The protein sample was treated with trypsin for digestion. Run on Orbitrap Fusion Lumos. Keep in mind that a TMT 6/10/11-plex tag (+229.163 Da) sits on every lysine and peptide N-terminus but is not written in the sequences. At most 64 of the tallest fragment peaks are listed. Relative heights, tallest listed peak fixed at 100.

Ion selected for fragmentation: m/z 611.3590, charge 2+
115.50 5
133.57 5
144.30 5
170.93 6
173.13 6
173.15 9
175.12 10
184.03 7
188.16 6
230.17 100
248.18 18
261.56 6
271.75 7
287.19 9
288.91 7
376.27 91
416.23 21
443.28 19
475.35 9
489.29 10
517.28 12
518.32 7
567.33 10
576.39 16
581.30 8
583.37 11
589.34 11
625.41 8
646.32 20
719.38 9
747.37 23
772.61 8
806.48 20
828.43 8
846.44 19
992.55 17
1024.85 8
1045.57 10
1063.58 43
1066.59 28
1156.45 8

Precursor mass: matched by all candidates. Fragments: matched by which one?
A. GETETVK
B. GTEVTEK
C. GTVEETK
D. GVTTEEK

Best fit: A
Matched b and y ions stand at 10 for A, 4 for B, 3 for C and 3 for D.

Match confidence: 0.99
Fragment ions: 230.17 -> intact tag | 376.27 -> y1 | 747.37 -> b5 | 416.23 -> b2 | 646.32 -> b4 | 806.48 -> y5 | 846.44 -> b6 | 576.39 -> y3 | 517.28 -> b3 | 489.29 -> a3 | 475.35 -> y2 | 719.38 -> a5 | 287.19 -> b1 | 828.43 -> b6-H2O